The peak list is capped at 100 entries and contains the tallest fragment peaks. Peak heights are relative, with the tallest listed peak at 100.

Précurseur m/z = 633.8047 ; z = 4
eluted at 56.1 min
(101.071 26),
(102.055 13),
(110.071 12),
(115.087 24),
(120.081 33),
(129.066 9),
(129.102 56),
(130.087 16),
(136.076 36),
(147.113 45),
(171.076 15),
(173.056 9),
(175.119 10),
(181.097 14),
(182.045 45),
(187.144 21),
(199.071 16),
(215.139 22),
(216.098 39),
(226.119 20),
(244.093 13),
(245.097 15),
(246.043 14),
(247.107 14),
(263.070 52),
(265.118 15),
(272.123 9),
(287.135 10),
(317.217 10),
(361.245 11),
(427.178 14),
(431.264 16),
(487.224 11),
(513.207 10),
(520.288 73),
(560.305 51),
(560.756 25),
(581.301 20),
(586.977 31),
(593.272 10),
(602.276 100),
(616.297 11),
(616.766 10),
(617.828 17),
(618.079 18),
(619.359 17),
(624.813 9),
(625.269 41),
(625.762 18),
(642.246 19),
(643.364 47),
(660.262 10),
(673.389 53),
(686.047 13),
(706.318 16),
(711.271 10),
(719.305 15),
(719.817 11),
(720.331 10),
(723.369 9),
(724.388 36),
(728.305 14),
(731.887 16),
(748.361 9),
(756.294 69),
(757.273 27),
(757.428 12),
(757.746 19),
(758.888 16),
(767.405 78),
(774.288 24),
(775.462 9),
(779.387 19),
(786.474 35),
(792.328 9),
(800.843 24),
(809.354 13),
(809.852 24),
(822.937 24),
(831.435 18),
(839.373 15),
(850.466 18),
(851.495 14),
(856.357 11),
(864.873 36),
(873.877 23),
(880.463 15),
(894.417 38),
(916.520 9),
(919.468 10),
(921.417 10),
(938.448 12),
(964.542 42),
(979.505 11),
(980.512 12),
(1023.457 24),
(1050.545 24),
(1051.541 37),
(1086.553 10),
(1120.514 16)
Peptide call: EYTHENPQANRDYQLIENGIK (90%)
Modifications: none
Calculated mass: 2531.2041 Da
Backbone bonds with an ion: 12 of 20
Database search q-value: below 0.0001
Precursor neutral mass: 2531.190 Da
Residues whose order the peaks leave open: E1-E5, N10-Y13, G19-I20
Marked peaks:
147.11	y1
317.22	y3
431.26	y4
560.31	y5
673.39	y6
786.47	y7
731.89	y12²⁺
767.41	y13²⁺
831.44	y14²⁺
586.98	y15³⁺
660.26	b5
809.85	b13²⁺
873.88	b14²⁺
129.10	y1-H2O
130.09	y1-NH3
723.37	y12-NH3²⁺
758.89	y13-NH3²⁺
513.21	b4-H2O
756.29	b6-H2O
757.27	b6-NH3
427.18	b7-H2O²⁺
719.31	b12-H2O²⁺
800.84	b13-H2O²⁺
864.87	b14-H2O²⁺
921.42	b15-H2O²⁺
102.06	a1
265.12	a2
101.07	imm. Q
110.07	imm. H
136.08	imm. Y
Probably co-isolated: TNAENEFVTIK (2+), giving b2 216.10, b3 287.14, y3 361.25, y7 850.47, y8 979.51, y9 1050.55

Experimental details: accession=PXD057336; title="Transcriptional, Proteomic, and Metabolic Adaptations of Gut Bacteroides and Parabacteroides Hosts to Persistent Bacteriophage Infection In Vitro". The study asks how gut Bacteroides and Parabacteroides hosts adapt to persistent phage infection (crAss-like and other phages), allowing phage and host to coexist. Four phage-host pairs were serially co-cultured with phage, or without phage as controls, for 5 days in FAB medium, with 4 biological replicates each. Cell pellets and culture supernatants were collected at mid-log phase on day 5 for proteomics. For digestion, trypsin was used. Mass spectrometer Orbitrap Exploris 480, fragmentation HCD.